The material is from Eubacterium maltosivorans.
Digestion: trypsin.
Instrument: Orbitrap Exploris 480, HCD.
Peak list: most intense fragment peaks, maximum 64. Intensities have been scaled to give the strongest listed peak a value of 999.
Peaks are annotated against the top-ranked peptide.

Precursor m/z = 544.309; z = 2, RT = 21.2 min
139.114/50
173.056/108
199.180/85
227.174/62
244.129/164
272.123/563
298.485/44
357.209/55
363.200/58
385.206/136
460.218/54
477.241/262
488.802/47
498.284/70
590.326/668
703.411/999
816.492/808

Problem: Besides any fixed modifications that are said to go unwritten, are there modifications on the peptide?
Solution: No reportable modification.

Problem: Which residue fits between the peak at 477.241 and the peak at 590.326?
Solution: Measured gap 113.085 versus residue mass 113.084: a match to leucine or isoleucine (L/I).

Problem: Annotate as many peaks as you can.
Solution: y3 at 363.20; y4 at 477.24; y5 at 590.33; y6 at 703.41; y7 at 816.49; b2 at 173.06; b3 at 272.12; b4 at 385.21; b5 at 498.28; y4-NH3 at 460.22; a3 at 244.13; int IL-CO at 199.18; int IL at 227.17

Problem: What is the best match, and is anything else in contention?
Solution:
* DGVILINTSR 0.99

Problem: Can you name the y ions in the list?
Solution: y3, y4, y5, y6 and y7.

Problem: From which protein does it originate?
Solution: 2-hydroxyacid dehydrogenase (CPZ25_006790, A0A4P9C8S8), residues 222 to 231.